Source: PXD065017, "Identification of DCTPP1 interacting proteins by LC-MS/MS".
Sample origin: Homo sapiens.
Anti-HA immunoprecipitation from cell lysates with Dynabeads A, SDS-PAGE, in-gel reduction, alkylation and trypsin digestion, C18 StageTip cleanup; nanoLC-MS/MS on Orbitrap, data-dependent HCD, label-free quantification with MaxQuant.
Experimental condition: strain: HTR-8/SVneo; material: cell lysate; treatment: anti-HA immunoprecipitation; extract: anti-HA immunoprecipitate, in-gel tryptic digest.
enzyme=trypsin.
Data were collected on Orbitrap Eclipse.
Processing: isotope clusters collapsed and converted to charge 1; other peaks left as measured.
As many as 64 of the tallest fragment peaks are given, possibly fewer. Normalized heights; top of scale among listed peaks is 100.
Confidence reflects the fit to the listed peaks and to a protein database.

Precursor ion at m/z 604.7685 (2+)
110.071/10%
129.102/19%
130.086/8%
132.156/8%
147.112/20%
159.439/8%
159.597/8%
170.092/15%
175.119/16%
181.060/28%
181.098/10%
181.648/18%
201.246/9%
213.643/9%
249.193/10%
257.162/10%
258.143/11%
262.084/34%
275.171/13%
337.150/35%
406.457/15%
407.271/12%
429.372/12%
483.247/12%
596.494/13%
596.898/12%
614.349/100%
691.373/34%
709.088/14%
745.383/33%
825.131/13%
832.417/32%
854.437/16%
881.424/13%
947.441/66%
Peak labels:
y(1) 147.112
y(2) 275.171
y(5) 614.349
y(6) 745.383
y(7) 832.417
y(8) 947.441
b(2) 262.084
y(1)-H2O 129.102
y(1)-NH3 130.086
y(2)-H2O 257.162
y(2)-NH3 258.143
Candidate: NM[+15.9949]DSMPELQK [99%]
Elemental formula: C48H81N13O19S2
Monoisotopic mass: 1207.5213 Da
Error: +0.9 ppm
Explained intensity: 50%
Taxon: Homo sapiens
Precursor neutral mass: 1207.522 Da